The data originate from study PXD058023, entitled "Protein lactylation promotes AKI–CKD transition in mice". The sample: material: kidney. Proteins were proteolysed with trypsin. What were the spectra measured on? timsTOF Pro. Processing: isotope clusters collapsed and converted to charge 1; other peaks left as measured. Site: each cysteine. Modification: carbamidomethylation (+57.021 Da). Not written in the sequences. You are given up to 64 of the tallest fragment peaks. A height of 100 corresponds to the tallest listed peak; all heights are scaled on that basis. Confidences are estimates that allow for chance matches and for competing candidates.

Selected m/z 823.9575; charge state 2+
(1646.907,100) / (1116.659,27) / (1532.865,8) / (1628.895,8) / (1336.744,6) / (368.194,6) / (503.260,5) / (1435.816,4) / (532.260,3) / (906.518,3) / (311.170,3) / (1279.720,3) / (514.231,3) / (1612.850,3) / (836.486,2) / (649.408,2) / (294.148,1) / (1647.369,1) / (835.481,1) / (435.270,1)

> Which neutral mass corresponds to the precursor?
1645.900 Da. Working: subtract the proton mass 1.00728 from the m/z, then multiply by 2.

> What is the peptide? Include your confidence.
NPVGYPLAWK[+86.0368]FLR
ID confidence: 0.90

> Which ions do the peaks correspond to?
{"b3-NH3": 294.148, "b3": 311.170, "b4": 368.194, "y3": 435.270, "b5-NH3": 514.231, "y4": 649.408, "y5": 835.481, "y6": 906.518, "y8": 1116.659, "y9": 1279.720, "y10": 1336.744, "y11": 1435.816, "y12": 1532.865, "prec": 1646.907}

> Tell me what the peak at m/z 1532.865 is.
Ion y12 is the peak at m/z 1532.865: the last 12 residues (PVGYPLAWKFLR), charge 1+.